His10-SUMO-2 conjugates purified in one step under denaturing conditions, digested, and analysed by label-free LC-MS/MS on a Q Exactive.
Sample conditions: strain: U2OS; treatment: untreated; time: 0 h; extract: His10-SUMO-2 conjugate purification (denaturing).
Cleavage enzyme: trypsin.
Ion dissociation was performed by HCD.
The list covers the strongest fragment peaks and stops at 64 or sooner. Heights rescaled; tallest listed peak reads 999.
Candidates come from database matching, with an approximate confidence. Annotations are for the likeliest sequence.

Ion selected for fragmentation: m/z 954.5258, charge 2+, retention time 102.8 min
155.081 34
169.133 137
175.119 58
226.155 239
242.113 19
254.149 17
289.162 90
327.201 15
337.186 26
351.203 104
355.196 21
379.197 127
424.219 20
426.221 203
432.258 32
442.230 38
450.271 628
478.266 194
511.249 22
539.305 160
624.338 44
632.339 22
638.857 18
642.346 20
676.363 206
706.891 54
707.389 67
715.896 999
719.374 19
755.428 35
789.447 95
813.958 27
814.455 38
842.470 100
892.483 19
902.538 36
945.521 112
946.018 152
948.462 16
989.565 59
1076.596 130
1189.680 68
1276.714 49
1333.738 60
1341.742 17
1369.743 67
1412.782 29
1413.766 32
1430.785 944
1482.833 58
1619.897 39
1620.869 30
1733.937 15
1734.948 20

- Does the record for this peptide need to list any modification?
  Yes. Reportable: cyclisation to pyroglutamate on the N-terminus.

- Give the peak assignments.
  y1 at 175.12; y2 at 289.16; y3 at 426.22; y4 at 539.31; y5 at 676.36; y6 at 789.45; y7 at 902.54; y8 at 989.57; y9 at 1076.60; y10 at 1189.68; y11 at 1276.71; y11^2+ at 638.86; y12 at 1333.74; y13 at 1430.79; y13^2+ at 715.90; y15^2+ at 813.96; y16^2+ at 842.47; b4 at 379.20; b5 at 478.27; b7 at 632.34; b8 at 719.37; b14 at 1369.74; b15 at 1482.83; b16 at 1619.90; b17 at 1733.94; y13-H2O at 1412.78; y13-NH3 at 1413.77; y13-H2O^2+ at 706.89; y13-NH3^2+ at 707.39; a3 at 254.15; a4 at 351.20; a5 at 450.27; precursor-H2O^2+ at 945.52; precursor-NH3^2+ at 946.02; internal-GP at 155.08; internal-PGS at 242.11; internal-PGSL at 355.20; internal-PGSLS at 442.23; y15^2+ iso1 at 814.46; b17 iso1 at 1734.95

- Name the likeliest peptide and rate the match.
  1) (pyro)-QIGPVPGSLSSLLHLHNR: high, 99%

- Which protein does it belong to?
  Cyclic AMP-responsive element-binding protein 5 (CREB5, Q02930), residues 153 to 170.

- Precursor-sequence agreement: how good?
  Calculated m/z: 954.5261; error: -0.4 ppm.

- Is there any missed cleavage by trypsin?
  Zero missed sites.